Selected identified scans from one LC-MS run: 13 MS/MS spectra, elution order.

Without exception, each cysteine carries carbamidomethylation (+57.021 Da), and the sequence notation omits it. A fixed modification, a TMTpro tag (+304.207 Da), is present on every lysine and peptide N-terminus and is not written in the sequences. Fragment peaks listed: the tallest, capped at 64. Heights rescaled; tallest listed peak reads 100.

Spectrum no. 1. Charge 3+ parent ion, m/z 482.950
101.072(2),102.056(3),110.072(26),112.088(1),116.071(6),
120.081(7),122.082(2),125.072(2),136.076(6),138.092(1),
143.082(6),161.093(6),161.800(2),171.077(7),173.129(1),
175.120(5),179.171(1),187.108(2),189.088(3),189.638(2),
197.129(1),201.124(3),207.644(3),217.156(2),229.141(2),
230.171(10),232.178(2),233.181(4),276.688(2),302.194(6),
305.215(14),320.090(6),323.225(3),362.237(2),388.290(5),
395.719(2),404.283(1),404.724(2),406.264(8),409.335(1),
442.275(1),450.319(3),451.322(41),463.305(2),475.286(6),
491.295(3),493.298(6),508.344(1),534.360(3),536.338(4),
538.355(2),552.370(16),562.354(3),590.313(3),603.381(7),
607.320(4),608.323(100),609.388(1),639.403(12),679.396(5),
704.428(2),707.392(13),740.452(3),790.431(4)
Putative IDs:
* TSDVTSTK (prob. 0.99)
Formula: C49[13C]14H109N11[15N]4O22
Calculated monoisotopic mass: 1445.8223 Da
Taxon: Homo sapiens
Peak identities: 161.09 (int TS-CO) | 171.08 (int TS-H2O) | 173.13 (int VT-CO) | 189.09 (int TS) | 201.12 (int VT) | 276.69 (y2++) | 305.22 (cleaved tag) | 406.26 (b1) | 451.32 (y1) | 475.29 (b2-H2O) | 493.30 (b2) | 534.36 (y2-H2O) | 552.37 (y2) | 590.31 (b3-H2O) | 608.32 (b3) | 639.40 (y3) | 679.40 (a4) | 707.39 (b4) | 740.45 (y4) | 790.43 (b5-H2O)

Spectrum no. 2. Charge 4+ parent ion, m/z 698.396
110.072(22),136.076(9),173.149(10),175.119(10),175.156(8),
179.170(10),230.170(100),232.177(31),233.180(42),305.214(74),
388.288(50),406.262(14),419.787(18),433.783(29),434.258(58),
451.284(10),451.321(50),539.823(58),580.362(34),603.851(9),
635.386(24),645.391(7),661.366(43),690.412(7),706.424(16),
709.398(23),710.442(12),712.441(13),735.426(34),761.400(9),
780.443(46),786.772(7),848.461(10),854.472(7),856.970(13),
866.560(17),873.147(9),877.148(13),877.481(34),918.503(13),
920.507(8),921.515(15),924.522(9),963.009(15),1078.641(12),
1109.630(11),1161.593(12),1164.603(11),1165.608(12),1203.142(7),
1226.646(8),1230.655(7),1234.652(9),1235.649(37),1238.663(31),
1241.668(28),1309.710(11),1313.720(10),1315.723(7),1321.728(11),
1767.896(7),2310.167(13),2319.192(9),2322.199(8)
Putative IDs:
* EKPDQDAEGKAEEK (prob. 0.99)
Formula: C96[13C]28H204N22[15N]8O40
Calculated monoisotopic mass: 2789.5553 Da
Taxon: Homo sapiens
Peak identities: 305.21 (cleaved tag) | 406.26 (a1) | 433.78 (b2++) | 434.26 (b1) | 451.32 (y1) | 539.82 (b4++) | 580.36 (y2) | 603.85 (b5++) | 635.39 (y6++) | 645.39 (int KPD) | 661.37 (b6++) | 690.41 (int AEGK) | 735.43 (y8++) | 761.40 (b8++) | 780.44 (y4) | 848.46 (y10-NH3++) | 856.97 (y10++) | 866.56 (b2) | 963.01 (y12++) | 1078.64 (b4) | 1321.73 (b6)

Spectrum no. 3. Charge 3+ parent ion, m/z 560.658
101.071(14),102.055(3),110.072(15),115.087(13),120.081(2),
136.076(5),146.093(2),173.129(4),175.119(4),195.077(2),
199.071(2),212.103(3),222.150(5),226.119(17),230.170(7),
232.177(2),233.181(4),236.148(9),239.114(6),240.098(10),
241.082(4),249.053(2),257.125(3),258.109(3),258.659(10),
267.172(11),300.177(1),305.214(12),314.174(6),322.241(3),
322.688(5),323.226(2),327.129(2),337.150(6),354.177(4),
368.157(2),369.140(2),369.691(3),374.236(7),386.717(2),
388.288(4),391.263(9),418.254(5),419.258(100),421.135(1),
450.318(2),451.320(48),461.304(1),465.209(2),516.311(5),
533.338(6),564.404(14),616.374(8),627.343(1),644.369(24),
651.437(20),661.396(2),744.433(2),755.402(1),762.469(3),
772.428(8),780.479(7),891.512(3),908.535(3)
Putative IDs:
* NPQQQESLK (prob. 0.99)
Formula: C60[13C]14H124N16[15N]4O23
Calculated monoisotopic mass: 1678.9499 Da
Taxon: Homo sapiens
Peak identities: 101.07 (immonium Q) | 102.06 (immonium E) | 226.12 (int PQ) | 240.10 (int QE-H2O) | 257.13 (int QQ) | 258.11 (int QE) | 305.21 (cleaved tag) | 354.18 (int PQQ) | 391.26 (a1) | 419.26 (b1) | 451.32 (y1) | 516.31 (b2) | 564.40 (y2) | 616.37 (a3) | 627.34 (b3-NH3) | 644.37 (b3) | 651.44 (y3) | 744.43 (a4) | 755.40 (b4-NH3) | 762.47 (y4-H2O) | 772.43 (b4) | 780.48 (y4) | 891.51 (y5-NH3) | 908.54 (y5)

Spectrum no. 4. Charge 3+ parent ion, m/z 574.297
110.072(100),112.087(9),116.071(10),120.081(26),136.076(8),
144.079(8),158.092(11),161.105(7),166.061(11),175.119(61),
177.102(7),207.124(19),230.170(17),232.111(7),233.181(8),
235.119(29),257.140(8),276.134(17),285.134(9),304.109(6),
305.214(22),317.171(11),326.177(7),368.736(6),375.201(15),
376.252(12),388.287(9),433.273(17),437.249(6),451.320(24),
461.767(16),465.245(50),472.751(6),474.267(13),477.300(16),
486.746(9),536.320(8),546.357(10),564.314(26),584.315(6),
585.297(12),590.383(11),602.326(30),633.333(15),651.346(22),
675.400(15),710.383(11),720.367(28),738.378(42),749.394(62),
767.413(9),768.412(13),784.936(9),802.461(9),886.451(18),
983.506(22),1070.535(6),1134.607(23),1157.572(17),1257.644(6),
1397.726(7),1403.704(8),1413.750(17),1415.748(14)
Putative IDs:
* CVSSPHFQVAER (prob. 0.99)
Formula: C68[13C]7H118N20[15N]2O22S
Calculated monoisotopic mass: 1719.8687 Da
Peak identities: 110.07 (immonium H) | 112.09 (immonium R-NH3) | 120.08 (immonium F) | 158.09 (y1-NH3) | 175.12 (y1) | 207.12 (int PH-CO) | 235.12 (int PH) | 257.14 (int HF-CO) | 276.13 (int FQ) | 285.13 (int HF) | 305.21 (cleaved tag) | 375.20 (y3) | 437.25 (a1) | 465.25 (b1) | 474.27 (y4) | 486.75 (b6++) | 536.32 (a2) | 564.31 (b2) | 584.32 (y5-H2O) | 585.30 (y5-NH3) | 602.33 (y5) | 633.33 (b3-H2O) | 651.35 (b3) | 710.38 (a4) | 720.37 (b4-H2O) | 738.38 (b4) | 749.39 (y6) | 886.45 (y7) | 983.51 (y8) | 1070.54 (y9) | 1157.57 (y10)

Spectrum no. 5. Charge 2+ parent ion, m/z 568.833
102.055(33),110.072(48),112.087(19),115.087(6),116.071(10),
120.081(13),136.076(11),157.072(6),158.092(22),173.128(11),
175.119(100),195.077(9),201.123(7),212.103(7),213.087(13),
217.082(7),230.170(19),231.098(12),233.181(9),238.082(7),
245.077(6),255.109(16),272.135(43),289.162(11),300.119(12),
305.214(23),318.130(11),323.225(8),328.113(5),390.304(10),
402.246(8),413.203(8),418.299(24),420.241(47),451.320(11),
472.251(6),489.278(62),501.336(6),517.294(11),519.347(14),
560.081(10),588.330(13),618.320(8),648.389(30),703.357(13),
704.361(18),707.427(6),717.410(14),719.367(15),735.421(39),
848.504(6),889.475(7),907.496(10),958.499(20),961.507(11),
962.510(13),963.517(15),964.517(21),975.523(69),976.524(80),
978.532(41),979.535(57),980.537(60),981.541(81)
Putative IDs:
* LTESINR (prob. 0.99)
Formula: C42[13C]7H86N12[15N]2O16
Calculated monoisotopic mass: 1135.6522 Da
Taxon: Homo sapiens
Peak identities: 102.06 (immonium E) | 112.09 (immonium R-NH3) | 158.09 (y1-NH3) | 175.12 (y1) | 272.14 (y2-NH3) | 289.16 (y2) | 300.12 (int TES-H2O) | 305.21 (cleaved tag) | 318.13 (int TES) | 390.30 (a1) | 402.25 (y3) | 418.30 (b1) | 472.25 (y4-NH3) | 489.28 (y4) | 501.34 (b2-H2O) | 519.35 (b2) | 618.32 (y5) | 648.39 (b3) | 707.43 (a4) | 717.41 (b4-H2O) | 719.37 (y6) | 735.42 (b4) | 848.50 (b5)

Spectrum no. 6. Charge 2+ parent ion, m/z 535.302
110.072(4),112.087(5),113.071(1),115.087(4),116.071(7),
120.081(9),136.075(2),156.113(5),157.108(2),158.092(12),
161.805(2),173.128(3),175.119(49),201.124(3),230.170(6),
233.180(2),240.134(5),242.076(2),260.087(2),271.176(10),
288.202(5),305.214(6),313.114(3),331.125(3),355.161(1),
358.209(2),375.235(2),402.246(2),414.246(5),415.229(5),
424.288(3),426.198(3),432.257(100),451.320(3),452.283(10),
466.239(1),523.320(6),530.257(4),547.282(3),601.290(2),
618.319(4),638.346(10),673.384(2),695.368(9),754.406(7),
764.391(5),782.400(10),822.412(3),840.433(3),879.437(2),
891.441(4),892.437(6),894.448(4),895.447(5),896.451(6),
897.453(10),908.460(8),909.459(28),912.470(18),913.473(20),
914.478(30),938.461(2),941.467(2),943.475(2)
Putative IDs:
* FADGSIR (prob. 0.99)
Formula: C41[13C]7H77N11[15N]2O14
Calculated monoisotopic mass: 1068.5888 Da
Taxon: Homo sapiens
Peak identities: 112.09 (immonium R-NH3) | 120.08 (immonium F) | 157.11 (y1-H2O) | 158.09 (y1-NH3) | 173.13 (int SI-CO) | 175.12 (y1) | 201.12 (int SI) | 242.08 (int DGS-H2O) | 260.09 (int DGS) | 271.18 (y2-NH3) | 288.20 (y2) | 305.21 (cleaved tag) | 331.13 (int ADGS) | 358.21 (y3-NH3) | 375.24 (y3) | 414.25 (y4-H2O) | 415.23 (y4-NH3) | 424.29 (a1) | 432.26 (y4) | 452.28 (b1) | 523.32 (b2) | 530.26 (y5-NH3) | 547.28 (y5) | 601.29 (y6-NH3) | 618.32 (y6) | 638.35 (b3) | 695.37 (b4) | 754.41 (a5) | 764.39 (b5-H2O) | 782.40 (b5)

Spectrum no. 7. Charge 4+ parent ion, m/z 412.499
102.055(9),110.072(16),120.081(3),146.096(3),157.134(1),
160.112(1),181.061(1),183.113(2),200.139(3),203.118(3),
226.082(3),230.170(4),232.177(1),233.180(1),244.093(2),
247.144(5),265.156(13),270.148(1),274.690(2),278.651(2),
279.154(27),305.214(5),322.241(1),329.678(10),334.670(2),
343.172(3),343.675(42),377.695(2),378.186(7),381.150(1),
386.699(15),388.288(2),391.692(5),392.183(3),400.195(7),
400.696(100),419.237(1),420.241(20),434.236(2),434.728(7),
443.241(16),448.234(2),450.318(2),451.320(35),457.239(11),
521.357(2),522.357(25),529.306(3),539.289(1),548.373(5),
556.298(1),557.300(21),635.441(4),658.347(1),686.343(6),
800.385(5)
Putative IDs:
* DHENIVIAK (prob. 0.99)
Formula: C61[13C]14H125N15[15N]4O21
Calculated monoisotopic mass: 1645.9649 Da
Taxon: Homo sapiens
Peak identities: 102.06 (immonium E) | 110.07 (immonium H) | 226.08 (int EN-H2O) | 244.09 (int EN) | 270.15 (b2-H2O++) | 279.15 (b2++) | 305.21 (cleaved tag) | 334.67 (b3-H2O++) | 343.68 (b3++) | 381.15 (int HEN) | 391.69 (b4-H2O++) | 392.18 (b4-NH3++) | 400.70 (b4++) | 420.24 (b1) | 448.23 (b5-H2O++) | 451.32 (y1) | 457.24 (b5++) | 522.36 (y2) | 529.31 (a2) | 539.29 (b2-H2O) | 557.30 (b2) | 635.44 (y3) | 658.35 (a3) | 686.34 (b3) | 800.39 (b4)

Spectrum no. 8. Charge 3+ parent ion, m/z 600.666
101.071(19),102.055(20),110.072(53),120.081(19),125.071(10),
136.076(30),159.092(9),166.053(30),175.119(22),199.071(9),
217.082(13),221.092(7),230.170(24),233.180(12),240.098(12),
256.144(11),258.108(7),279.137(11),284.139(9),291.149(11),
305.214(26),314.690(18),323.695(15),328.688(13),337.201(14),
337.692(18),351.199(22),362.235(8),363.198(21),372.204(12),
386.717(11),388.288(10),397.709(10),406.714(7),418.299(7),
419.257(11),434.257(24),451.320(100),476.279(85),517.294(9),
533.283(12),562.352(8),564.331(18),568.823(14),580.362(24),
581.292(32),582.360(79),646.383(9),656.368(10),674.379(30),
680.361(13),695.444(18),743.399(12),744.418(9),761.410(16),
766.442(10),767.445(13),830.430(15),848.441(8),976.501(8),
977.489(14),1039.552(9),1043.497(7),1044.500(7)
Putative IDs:
* GGGPTSSEQIMK (prob. 0.99)
Formula: C64[13C]14H132N16[15N]4O25S
Calculated monoisotopic mass: 1798.9744 Da
Taxon: Homo sapiens
Peak identities: 101.07 (immonium Q) | 102.06 (immonium E) | 305.21 (cleaved tag) | 362.24 (b1) | 419.26 (b2) | 451.32 (y1) | 476.28 (b3) | 582.36 (y2) | 646.38 (a5) | 656.37 (b5-H2O) | 674.38 (b5) | 695.44 (y3) | 743.40 (b6-H2O) | 761.41 (b6) | 830.43 (b7-H2O) | 848.44 (b7) | 977.49 (b8)

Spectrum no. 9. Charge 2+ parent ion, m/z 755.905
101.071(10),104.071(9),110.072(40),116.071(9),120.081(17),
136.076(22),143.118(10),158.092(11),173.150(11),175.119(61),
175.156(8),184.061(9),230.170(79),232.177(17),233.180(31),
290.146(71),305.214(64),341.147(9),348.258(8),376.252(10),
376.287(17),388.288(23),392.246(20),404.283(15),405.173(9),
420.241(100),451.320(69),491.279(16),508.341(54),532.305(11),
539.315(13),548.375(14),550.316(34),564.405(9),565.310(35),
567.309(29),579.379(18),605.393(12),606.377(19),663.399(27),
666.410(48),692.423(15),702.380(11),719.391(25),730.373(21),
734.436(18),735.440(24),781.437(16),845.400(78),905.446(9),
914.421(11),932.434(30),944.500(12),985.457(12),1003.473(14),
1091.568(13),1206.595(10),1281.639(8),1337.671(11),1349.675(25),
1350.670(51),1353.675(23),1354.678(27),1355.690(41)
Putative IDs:
* DFYDSAGK (prob. 0.99)
Formula: C56[13C]14H105N11[15N]4O21
Calculated monoisotopic mass: 1509.7961 Da
Taxon: Homo sapiens
Peak identities: 120.08 (immonium F) | 136.08 (immonium Y) | 305.21 (cleaved tag) | 392.25 (a1) | 420.24 (b1) | 451.32 (y1) | 508.34 (y2) | 539.32 (a2) | 567.31 (b2) | 579.38 (y3) | 666.41 (y4) | 702.38 (a3) | 730.37 (b3) | 781.44 (y5) | 845.40 (b4) | 914.42 (b5-H2O) | 932.43 (b5) | 944.50 (y6) | 985.46 (b6-H2O) | 1003.47 (b6) | 1091.57 (y7)

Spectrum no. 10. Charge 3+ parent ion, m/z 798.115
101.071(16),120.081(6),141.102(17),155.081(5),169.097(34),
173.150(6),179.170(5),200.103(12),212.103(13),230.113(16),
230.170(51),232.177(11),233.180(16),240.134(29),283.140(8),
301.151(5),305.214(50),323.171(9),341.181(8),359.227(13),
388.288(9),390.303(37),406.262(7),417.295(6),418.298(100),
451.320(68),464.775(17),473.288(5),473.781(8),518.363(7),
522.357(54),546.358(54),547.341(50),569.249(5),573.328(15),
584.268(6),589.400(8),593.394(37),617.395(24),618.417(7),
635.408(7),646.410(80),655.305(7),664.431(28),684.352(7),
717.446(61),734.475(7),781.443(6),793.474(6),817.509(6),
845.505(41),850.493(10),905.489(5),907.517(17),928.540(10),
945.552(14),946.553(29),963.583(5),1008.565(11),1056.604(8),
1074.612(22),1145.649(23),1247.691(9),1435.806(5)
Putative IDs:
* LEVAQTQAPAATGGEAAAK (prob. 0.99)
Formula: C91[13C]14H176N24[15N]4O34
Calculated monoisotopic mass: 2391.3255 Da
Taxon: Homo sapiens
Peak identities: 101.07 (immonium Q) | 141.10 (int AP-CO) | 169.10 (int AP) | 200.10 (int AQ) | 212.10 (int QT-H2O) | 230.11 (int QT) | 240.13 (int APA) | 283.14 (int AQT-H2O) | 301.15 (int AQT) | 305.21 (cleaved tag) | 341.18 (int PAAT) | 390.30 (a1) | 418.30 (b1) | 451.32 (y1) | 522.36 (y2) | 547.34 (b2) | 593.39 (y3) | 618.42 (a3) | 646.41 (b3) | 664.43 (y4) | 717.45 (b4) | 793.47 (y5) | 817.51 (a5) | 845.51 (b5) | 850.49 (y6) | 907.52 (y7) | 928.54 (b6-H2O) | 946.55 (b6) | 1008.57 (y8) | 1056.60 (b7-H2O) | 1074.61 (b7) | 1145.65 (b8) | 1247.69 (y11)

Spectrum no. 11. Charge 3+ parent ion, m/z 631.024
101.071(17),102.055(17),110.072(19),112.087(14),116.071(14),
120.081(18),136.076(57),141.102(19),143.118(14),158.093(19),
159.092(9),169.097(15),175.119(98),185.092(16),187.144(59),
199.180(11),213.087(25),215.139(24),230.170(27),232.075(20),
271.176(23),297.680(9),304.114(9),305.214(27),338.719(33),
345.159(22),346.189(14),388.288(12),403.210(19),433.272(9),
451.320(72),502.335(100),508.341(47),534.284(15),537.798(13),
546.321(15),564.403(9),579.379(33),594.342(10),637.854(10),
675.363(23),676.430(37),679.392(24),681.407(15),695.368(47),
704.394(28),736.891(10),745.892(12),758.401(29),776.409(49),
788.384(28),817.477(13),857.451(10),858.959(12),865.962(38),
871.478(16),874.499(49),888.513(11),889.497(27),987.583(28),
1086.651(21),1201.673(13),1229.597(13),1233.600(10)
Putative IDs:
* NDRDVLGISDTLIR (prob. 0.99)
Formula: C74[13C]7H140N22[15N]2O27
Calculated monoisotopic mass: 1890.0495 Da
Taxon: Homo sapiens
Peak identities: 112.09 (immonium R-NH3) | 158.09 (y1-NH3) | 175.12 (y1) | 271.18 (y2-NH3) | 304.11 (int SDT) | 305.21 (cleaved tag) | 403.21 (b4++) | 502.34 (y4) | 534.28 (b2) | 537.80 (b7++) | 594.34 (b8++) | 637.85 (b9++) | 679.39 (y12++) | 695.37 (b10++) | 704.39 (y6) | 736.89 (b11-H2O++) | 745.89 (b11++) | 788.38 (b4-NH3) | 817.48 (y7) | 874.50 (y8) | 987.58 (y9) | 1086.65 (y10) | 1201.67 (y11)

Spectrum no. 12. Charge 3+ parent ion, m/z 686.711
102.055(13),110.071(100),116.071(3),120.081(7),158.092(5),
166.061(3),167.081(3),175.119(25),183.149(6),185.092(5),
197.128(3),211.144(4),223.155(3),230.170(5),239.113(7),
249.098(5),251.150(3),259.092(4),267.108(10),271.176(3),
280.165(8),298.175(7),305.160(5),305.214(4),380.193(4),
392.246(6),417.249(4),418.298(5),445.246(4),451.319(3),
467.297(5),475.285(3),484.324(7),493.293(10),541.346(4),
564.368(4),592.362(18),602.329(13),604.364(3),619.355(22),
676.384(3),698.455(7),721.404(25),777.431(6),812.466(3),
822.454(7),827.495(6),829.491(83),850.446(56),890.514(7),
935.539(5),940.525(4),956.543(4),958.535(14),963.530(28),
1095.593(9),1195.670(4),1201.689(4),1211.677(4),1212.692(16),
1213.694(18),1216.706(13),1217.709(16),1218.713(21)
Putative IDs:
* STVEELHEPIPSLFR (prob. 0.99)
Formula: C87[13C]7H149N21[15N]2O28
Calculated monoisotopic mass: 2057.1118 Da
Taxon: Homo sapiens
Peak identities: 102.06 (immonium E) | 110.07 (immonium H) | 120.08 (immonium F) | 158.09 (y1-NH3) | 167.08 (int PS-H2O) | 175.12 (y1) | 183.15 (int PI-CO) | 185.09 (int PS) | 211.14 (int PI) | 223.16 (int LH-CO) | 239.11 (int HE-CO) | 249.10 (int HE-H2O) | 251.15 (int LH) | 259.09 (int EE) | 267.11 (int HE) | 280.17 (int IPS-H2O) | 298.18 (int IPS) | 305.16 (y2-NH3) | 305.21 (cleaved tag) | 380.19 (int ELH) | 392.25 (b1) | 445.25 (int PSLF) | 475.29 (b2-H2O) | 493.29 (b2) | 564.37 (a3) | 592.36 (b3) | 602.33 (y5-NH3) | 619.36 (y5) | 721.40 (b4) | 812.47 (y7-NH3) | 822.45 (a5) | 829.49 (y7) | 850.45 (b5) | 935.54 (a6) | 940.53 (y8-H2O) | 958.54 (y8) | 963.53 (b6) | 1095.59 (y9)
Likely co-fragmented peptide: LEETLPVIR (2+, m/z 687.42): 484.32 (y4) | 676.38 (b3) | 698.46 (y6) | 777.43 (b4) | 827.50 (y7) | 890.51 (b5) | 956.54 (y8)

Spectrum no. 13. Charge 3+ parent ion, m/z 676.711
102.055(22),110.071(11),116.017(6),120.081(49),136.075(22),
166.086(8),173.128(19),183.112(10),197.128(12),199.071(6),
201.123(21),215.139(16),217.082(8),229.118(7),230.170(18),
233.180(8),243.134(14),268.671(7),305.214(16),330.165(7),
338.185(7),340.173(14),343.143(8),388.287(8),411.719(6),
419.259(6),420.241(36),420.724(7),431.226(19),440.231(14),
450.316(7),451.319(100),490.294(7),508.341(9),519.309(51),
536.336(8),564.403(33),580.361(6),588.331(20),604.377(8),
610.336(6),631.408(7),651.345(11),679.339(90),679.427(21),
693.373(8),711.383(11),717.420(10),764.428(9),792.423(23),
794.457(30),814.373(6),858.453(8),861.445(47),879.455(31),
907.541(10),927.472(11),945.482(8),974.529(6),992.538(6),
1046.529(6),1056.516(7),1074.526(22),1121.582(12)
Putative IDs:
* DVCISLEIDDLK (prob. 0.99)
Formula: C76[13C]14H152N16[15N]4O29S
Calculated monoisotopic mass: 2027.1106 Da
Taxon: Homo sapiens
Peak identities: 102.06 (immonium E) | 173.13 (int IS-CO) | 183.11 (int IS-H2O) | 201.12 (int IS) | 215.14 (int LE-CO) | 229.12 (int ID) | 243.13 (int LE) | 305.21 (cleaved tag) | 330.17 (int SLE) | 420.24 (b1) | 451.32 (y1) | 519.31 (b2) | 564.40 (y2) | 610.34 (y8-NH3++) | 651.35 (a3) | 679.34 (b3) | 679.43 (y3) | 764.43 (a4) | 792.42 (b4) | 794.46 (y4) | 861.45 (b5-H2O) | 879.46 (b5) | 907.54 (y5) | 974.53 (b6-H2O) | 992.54 (b6) | 1121.58 (b7)

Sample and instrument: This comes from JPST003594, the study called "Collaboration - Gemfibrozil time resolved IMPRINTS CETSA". This one is from Homo sapiens. Experimental condition: strain: PC3; fraction: 8. The proteins had been digested by trypsin. Fragmentation: HCD; instrument: Q Exactive.